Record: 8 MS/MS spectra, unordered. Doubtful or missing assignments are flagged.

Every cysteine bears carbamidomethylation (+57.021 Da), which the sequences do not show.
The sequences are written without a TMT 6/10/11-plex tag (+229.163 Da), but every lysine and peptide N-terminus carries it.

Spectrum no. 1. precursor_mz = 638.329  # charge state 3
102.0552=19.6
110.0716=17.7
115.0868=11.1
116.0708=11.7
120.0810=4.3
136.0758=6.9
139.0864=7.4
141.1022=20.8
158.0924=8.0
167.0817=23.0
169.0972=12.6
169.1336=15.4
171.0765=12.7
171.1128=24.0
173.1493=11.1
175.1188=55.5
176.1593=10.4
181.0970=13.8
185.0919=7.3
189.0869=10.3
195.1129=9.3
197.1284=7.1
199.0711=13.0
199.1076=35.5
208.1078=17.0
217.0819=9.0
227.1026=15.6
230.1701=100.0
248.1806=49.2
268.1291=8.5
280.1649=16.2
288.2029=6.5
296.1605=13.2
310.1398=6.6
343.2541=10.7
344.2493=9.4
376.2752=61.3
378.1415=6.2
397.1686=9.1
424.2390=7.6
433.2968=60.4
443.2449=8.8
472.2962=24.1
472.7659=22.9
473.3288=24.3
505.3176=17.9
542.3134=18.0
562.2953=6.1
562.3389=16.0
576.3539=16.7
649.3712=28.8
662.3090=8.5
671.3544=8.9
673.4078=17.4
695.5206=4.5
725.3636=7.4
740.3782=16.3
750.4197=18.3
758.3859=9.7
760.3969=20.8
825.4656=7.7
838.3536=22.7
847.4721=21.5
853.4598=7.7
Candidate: GSS[Phospho]VESLPPTSEGK, probability 65%; alternatively GS[Phospho]SVESLPPTSEGK, probability 30%
Neutral mass: 1911.965 Da
Peaks accounted for for the leading candidate:
m/z 376.2752: y1 +K
m/z 433.2968: y2 +G
m/z 562.3389: y3 +E
m/z 649.3712: y4 +S
m/z 750.4197: y5 +T
m/z 847.4721: y6 +P
m/z 424.2390: y6++
m/z 472.7659: y7++ +P
m/z 443.2449: b3-H3PO4
m/z 542.3134: b4-H3PO4
m/z 671.3544: b5-H3PO4
m/z 758.3859: b6-H3PO4
m/z 838.3536: b6-H2O
m/z 296.1605: int. PPT
m/z 102.0552: immonium E
m/z 230.1701: intact tag

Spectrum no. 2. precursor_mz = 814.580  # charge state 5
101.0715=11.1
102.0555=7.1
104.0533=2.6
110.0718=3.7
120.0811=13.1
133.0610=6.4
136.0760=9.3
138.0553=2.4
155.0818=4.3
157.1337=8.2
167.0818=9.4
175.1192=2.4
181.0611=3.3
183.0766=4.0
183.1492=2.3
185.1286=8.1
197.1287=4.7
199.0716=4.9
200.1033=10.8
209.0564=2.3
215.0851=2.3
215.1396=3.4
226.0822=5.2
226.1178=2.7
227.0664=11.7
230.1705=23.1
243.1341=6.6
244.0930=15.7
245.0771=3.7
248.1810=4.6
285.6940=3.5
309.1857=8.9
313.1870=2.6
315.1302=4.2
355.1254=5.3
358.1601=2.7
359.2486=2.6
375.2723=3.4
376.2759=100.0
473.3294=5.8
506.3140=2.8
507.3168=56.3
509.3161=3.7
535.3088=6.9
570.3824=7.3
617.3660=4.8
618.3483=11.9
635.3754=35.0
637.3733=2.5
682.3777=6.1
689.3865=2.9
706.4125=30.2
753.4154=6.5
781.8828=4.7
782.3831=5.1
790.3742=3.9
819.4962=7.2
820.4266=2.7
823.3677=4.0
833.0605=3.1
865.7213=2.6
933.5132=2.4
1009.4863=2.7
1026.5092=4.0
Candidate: unassigned
Neutral mass: 4067.864 Da

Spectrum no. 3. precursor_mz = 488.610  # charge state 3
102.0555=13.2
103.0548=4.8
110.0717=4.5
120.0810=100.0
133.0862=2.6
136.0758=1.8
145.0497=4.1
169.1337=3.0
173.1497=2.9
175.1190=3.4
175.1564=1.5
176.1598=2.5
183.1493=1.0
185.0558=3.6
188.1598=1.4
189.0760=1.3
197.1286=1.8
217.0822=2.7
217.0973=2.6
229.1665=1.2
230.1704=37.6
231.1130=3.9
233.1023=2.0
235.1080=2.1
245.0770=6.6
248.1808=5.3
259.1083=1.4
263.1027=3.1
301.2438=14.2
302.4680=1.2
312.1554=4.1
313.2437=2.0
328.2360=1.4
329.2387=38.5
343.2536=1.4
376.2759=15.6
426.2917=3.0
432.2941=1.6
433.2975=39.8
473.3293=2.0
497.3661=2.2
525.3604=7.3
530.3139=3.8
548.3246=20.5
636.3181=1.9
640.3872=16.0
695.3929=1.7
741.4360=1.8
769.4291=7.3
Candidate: VPVDEFDGK, probability 99%
Monoisotopic mass: 1462.8073 Da
Neutral mass: 1462.808 Da
Order not shown by the fragments: none
Peaks accounted for:
m/z 376.2759: y1 +K
m/z 433.2975: y2 +G
m/z 548.3246: y3 +D
m/z 695.3929: y4 +F
m/z 329.2387: b1 +V
m/z 426.2917: b2 +P
m/z 525.3604: b3 +V
m/z 640.3872: b4 +D
m/z 769.4291: b5 +E
m/z 530.3139: y3-H2O
m/z 301.2438: a1
m/z 497.3661: a3
m/z 741.4360: a5
m/z 169.1337: int. PV-CO
m/z 197.1286: int. PV
m/z 217.0822: int. DE-CO
m/z 235.1080: int. FD-CO
m/z 245.0770: int. DE
m/z 263.1027: int. FD
m/z 312.1554: int. PVD
m/z 102.0555: immonium E
m/z 120.0810: immonium F
m/z 230.1704: intact tag

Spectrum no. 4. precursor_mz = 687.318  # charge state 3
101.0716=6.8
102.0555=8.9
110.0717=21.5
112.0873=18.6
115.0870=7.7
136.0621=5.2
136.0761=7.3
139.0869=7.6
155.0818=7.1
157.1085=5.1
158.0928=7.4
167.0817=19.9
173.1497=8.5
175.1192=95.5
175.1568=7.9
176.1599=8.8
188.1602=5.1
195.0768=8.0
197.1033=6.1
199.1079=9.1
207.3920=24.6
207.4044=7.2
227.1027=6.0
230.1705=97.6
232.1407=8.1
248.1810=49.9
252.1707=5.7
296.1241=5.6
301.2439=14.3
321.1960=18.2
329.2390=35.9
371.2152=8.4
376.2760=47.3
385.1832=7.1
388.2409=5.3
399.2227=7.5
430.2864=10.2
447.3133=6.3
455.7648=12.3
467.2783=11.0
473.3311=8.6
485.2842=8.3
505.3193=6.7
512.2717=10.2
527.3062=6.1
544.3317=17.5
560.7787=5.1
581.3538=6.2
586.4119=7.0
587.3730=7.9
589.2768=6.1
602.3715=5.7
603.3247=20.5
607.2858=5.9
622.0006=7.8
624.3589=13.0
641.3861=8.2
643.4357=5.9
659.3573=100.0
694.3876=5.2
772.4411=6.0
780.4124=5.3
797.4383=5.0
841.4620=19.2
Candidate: VTNDIS[Phospho]PESS[Phospho]PGVGRR, probability 80%; alternatively VTNDIS[Phospho]PES[Phospho]SPGVGRR, probability 15%
Neutral mass: 2058.932 Da
Peaks accounted for for the leading candidate:
m/z 175.1192: y1 +R
m/z 388.2409: y3 +GR
m/z 641.3861: y6 +PGV
m/z 321.1960: y6++
m/z 329.2390: b1 +V
m/z 430.2864: b2 +T
m/z 544.3317: b3 +N
m/z 659.3573: b4 +D
m/z 772.4411: b5 +I
m/z 157.1085: y1-H2O
m/z 158.0928: y1-NH3
m/z 371.2152: y3-NH3
m/z 624.3589: y6-NH3
m/z 797.4383: y8-H3PO4
m/z 399.2227: y8-H3PO4++
m/z 512.2717: y10-H3PO4++
m/z 527.3062: b3-NH3
m/z 841.4620: b6-H3PO4
m/z 301.2439: a1
m/z 155.0818: int. PG
m/z 199.1079: int. PE-CO
m/z 227.1027: int. PE
m/z 467.2783: int. PGVGR
m/z 102.0555: immonium E
m/z 112.0873: immonium R-NH3
m/z 230.1705: intact tag

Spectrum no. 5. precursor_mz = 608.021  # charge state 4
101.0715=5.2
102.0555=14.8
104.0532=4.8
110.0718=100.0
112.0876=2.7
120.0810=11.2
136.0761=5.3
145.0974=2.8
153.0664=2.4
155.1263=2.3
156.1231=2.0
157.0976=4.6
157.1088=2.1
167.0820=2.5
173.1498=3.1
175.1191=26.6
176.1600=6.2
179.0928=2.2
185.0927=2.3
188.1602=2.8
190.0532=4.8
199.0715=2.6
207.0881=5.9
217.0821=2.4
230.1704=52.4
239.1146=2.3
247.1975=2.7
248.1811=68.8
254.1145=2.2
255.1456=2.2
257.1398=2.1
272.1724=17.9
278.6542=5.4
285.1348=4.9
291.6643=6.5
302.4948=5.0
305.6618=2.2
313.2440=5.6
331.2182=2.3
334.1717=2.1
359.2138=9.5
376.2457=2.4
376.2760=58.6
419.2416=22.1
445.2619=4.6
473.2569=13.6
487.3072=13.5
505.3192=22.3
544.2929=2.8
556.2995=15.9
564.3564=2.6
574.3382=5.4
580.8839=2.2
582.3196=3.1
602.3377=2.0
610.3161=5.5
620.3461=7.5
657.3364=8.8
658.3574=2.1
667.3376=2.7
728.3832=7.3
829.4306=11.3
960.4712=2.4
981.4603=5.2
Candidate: ENHGQADHS[Phospho]PSMTATHFPR, probability 85%; alternatively ENHGQADHSPS[Phospho]MTATHFPR, probability 10%
Monoisotopic mass: 2428.0582 Da
Neutral mass: 2428.055 Da
Order not shown by the fragments: Q5-D7, H8-S11, A14-T15
Peaks accounted for for the leading candidate:
m/z 175.1191: y1 +R
m/z 272.1724: y2 +P
m/z 419.2416: y3 +F
m/z 556.2995: y4 +H
m/z 278.6542: y4++
m/z 728.3832: y6 +AT
m/z 829.4306: y7 +T
m/z 960.4712: y8 +M
m/z 359.2138: b1 +E
m/z 473.2569: b2 +N
m/z 610.3161: b3 +H
m/z 305.6618: b3++
m/z 667.3376: b4 +G
m/z 334.1717: b4++
m/z 981.4603: b7 +QAD
m/z 157.1088: y1-H2O
m/z 255.1456: y2-NH3
m/z 331.2182: a1
m/z 445.2619: a2
m/z 582.3196: a3
m/z 157.0976: int. PS-CO
m/z 167.0820: int. PS-H2O
m/z 185.0927: int. PS
m/z 239.1146: int. TH
m/z 257.1398: int. HF-CO
m/z 285.1348: int. HF
m/z 101.0715: immonium Q
m/z 102.0555: immonium E
m/z 104.0532: immonium M
m/z 110.0718: immonium H
m/z 112.0876: immonium R-NH3
m/z 120.0810: immonium F
m/z 230.1704: intact tag

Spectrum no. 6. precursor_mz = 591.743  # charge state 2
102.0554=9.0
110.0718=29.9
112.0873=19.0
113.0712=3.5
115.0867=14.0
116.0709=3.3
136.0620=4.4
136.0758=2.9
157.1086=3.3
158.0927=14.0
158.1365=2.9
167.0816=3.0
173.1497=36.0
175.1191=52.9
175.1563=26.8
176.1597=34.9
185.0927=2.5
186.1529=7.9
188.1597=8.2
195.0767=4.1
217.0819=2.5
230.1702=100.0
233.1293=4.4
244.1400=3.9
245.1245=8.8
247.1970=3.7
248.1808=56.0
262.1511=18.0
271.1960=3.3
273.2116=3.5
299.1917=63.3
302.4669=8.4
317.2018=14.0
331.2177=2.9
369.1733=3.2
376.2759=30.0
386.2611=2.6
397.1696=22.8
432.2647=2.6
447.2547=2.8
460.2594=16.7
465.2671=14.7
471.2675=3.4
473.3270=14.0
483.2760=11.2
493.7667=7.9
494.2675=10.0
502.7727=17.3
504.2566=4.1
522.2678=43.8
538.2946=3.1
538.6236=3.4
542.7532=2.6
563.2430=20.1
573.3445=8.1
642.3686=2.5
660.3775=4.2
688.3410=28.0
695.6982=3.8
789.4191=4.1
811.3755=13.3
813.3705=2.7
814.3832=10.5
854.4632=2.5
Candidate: S[Phospho]PS[Phospho]PYSR, probability 99%
Monoisotopic mass: 1181.4722 Da
Neutral mass: 1181.471 Da
Order not shown by the fragments: P2-S3, P4-Y5
Peaks accounted for:
m/z 175.1191: y1 +R
m/z 262.1511: y2 +S
m/z 522.2678: y4 +PY
m/z 397.1696: b1 +S[Phospho]
m/z 157.1086: y1-H2O
m/z 158.0927: y1-NH3
m/z 244.1400: y2-H2O
m/z 245.1245: y2-NH3
m/z 504.2566: y4-H2O
m/z 688.3410: y6-H3PO4
m/z 563.2430: b3-H3PO4
m/z 369.1733: a1
m/z 542.7532: p-H3PO4++
m/z 112.0873: immonium R-NH3
m/z 136.0758: immonium Y
m/z 230.1702: intact tag

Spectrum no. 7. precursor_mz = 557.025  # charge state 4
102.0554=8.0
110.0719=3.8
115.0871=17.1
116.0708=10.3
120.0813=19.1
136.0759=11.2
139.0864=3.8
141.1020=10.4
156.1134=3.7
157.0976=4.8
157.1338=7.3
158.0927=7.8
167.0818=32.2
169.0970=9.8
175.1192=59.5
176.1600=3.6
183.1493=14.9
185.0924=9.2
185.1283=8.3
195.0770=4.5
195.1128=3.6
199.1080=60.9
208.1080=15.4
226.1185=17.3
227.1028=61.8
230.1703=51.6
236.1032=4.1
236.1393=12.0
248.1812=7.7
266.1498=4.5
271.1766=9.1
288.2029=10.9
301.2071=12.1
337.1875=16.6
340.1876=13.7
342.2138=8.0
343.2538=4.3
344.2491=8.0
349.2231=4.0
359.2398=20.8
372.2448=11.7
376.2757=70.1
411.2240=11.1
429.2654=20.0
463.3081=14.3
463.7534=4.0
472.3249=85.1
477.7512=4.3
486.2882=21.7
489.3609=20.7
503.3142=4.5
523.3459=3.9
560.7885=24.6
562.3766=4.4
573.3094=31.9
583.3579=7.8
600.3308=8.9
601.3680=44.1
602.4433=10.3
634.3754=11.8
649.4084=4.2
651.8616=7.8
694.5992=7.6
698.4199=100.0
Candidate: AAGGNS[Phospho]REPS[Phospho]PLPELALR isolated at M+1, probability 99%
Monoisotopic mass: 2223.0653 Da
Neutral mass: 2224.071 Da (M+1 peak)
Order not shown by the fragments: S6-L12
Peaks accounted for:
m/z 175.1192: y1 +R
m/z 288.2029: y2 +L
m/z 359.2398: y3 +A
m/z 472.3249: y4 +L
m/z 601.3680: y5 +E
m/z 698.4199: y6 +P
m/z 301.2071: b1 +A
m/z 372.2448: b2 +A
m/z 429.2654: b3 +G
m/z 486.2882: b4 +G
m/z 600.3308: b5 +N
m/z 158.0927: y1-NH3
m/z 271.1766: y2-NH3
m/z 342.2138: y3-NH3
m/z 583.3579: y5-H2O
m/z 477.7512: b8-H3PO4++
m/z 344.2491: a2
m/z 340.1876: int. LPE
m/z 411.2240: int. PELA
m/z 102.0554: immonium E
m/z 230.1703: intact tag

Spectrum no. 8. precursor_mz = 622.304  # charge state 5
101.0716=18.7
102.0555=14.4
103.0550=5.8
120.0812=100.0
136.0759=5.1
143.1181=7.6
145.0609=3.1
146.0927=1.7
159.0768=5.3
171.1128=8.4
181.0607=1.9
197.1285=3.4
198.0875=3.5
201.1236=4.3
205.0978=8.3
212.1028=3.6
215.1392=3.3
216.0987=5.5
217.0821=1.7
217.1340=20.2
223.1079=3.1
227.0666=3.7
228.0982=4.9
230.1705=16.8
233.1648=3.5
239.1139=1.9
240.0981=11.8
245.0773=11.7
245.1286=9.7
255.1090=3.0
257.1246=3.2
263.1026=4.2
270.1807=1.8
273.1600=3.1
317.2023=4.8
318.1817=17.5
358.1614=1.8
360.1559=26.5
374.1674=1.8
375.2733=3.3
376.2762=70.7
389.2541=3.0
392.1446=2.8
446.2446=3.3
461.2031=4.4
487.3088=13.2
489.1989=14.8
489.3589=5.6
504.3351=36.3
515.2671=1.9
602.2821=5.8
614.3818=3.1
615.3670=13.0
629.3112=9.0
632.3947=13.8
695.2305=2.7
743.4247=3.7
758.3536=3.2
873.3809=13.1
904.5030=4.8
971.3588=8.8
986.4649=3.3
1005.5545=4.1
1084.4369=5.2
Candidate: SES[Phospho]NEDLFGLVPFDEITGSQQQK isolated at M+1, probability 99%
Monoisotopic mass: 3105.4949 Da
Neutral mass: 3106.484 Da (M+1 peak)
Order not shown by the fragments: S3-D6, F8-I16, G18-Q20
Peaks accounted for:
m/z 376.2762: y1 +K
m/z 504.3351: y2 +Q
m/z 632.3947: y3 +Q
m/z 904.5030: y6 +GSQ
m/z 1005.5545: y7 +T
m/z 317.2023: b1 +S
m/z 446.2446: b2 +E
m/z 971.3588: b6
m/z 1084.4369: b7 +L
m/z 487.3088: y2-NH3
m/z 614.3818: y3-H2O
m/z 615.3670: y3-NH3
m/z 743.4247: y4-NH3
m/z 515.2671: b3-H3PO4
m/z 629.3112: b4-H3PO4
m/z 758.3536: b5-H3PO4
m/z 873.3809: b6-H3PO4
m/z 986.4649: b7-H3PO4
m/z 143.1181: int. GL-CO
m/z 145.0609: int. GS
m/z 159.0768: int. TG
m/z 171.1128: int. GL
m/z 197.1285: int. VP
m/z 198.0875: int. SQ-H2O
m/z 205.0978: int. FG
m/z 215.1392: int. IT
m/z 216.0987: int. SQ
m/z 217.0821: int. ED-CO
m/z 217.1340: int. PF-CO
m/z 227.0666: int. ED-H2O
m/z 245.0773: int. ED
m/z 245.1286: int. PF
m/z 257.1246: int. QQ
m/z 263.1026: int. FD
m/z 270.1807: int. GLV
m/z 318.1817: int. LFG
m/z 358.1614: int. EDL
m/z 360.1559: int. PFD
m/z 374.1674: int. TGSQ
m/z 392.1446: int. FDE
m/z 489.1989: int. PFDE
m/z 602.2821: int. PFDEI
m/z 101.0716: immonium Q
m/z 102.0555: immonium E
m/z 120.0812: immonium F
m/z 230.1705: intact tag

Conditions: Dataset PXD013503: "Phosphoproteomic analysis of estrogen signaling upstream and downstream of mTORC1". organism=Homo sapiens. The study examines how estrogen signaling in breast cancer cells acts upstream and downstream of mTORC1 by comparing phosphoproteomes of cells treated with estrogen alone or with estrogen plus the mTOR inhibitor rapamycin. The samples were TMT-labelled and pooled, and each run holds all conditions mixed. Cells digested with trypsin, TMT-labelled, phosphopeptide-enriched and fractionated; LC-MS/MS on a Q Exactive. What were the spectra measured on? Q Exactive.